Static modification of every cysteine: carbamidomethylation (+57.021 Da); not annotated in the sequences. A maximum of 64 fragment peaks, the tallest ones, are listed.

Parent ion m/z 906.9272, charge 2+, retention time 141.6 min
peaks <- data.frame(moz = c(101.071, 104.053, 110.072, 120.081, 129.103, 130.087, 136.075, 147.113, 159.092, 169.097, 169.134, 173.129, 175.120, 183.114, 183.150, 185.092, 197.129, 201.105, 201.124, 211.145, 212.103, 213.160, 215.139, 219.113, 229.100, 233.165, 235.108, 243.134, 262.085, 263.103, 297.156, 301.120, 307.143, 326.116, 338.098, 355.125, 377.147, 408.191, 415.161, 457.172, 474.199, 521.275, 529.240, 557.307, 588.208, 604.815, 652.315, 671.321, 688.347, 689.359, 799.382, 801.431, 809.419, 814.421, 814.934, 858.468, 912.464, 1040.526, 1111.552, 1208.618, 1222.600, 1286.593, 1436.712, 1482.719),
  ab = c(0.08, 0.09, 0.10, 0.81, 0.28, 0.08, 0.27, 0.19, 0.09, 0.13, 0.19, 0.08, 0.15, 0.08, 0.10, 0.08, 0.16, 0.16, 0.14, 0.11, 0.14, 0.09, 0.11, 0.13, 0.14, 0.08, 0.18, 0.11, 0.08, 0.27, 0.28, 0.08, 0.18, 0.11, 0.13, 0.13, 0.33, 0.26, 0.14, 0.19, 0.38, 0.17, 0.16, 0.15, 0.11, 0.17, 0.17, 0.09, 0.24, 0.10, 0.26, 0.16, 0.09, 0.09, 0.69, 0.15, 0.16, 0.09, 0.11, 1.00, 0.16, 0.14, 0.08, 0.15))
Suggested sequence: FDNPMPAQLFMITCK
Estimated probability: 99%
Modified residues: only the fixed ones
Molecular formula: C81H125N19O22S3
Monoisotopic mass: 1811.8409 Da
Error: -0.6 ppm
Bonds covered: 13 of 14
Neutral mass: 1811.840 Da
Annotation: imm Q (101.071); imm M (104.053); imm F (120.081); y1-H2O (129.103); y1-NH3 (130.087); y1 (147.113); internal PA (169.097); internal IT-H2O (197.129); internal PM-CO (201.105); internal NP (212.103); internal IT (215.139); internal PM (229.100); a2 (235.108); internal TC (262.085); b2 (263.103); internal PAQ (297.156); y2 (307.143); b3 (377.147); y3 (408.191); b4-NH3 (457.172); b4 (474.199); y4 (521.275); internal PAQLF (557.307); b5-NH3 (588.208); y10 2+ (604.815); y5 (652.315); internal PAQLFM (688.347); y6 (799.382); y7 (912.464); y8 (1040.526); y9 (1111.552); y10 (1208.618); y12 (1436.712)

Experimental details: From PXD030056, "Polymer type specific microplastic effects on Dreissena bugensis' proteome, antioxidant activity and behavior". Taxon: Dreissena rostriformis bugensis. Sample details: material: digestive gland. The enzyme used for digestion was trypsin. Instrument = Q Exactive HF-X.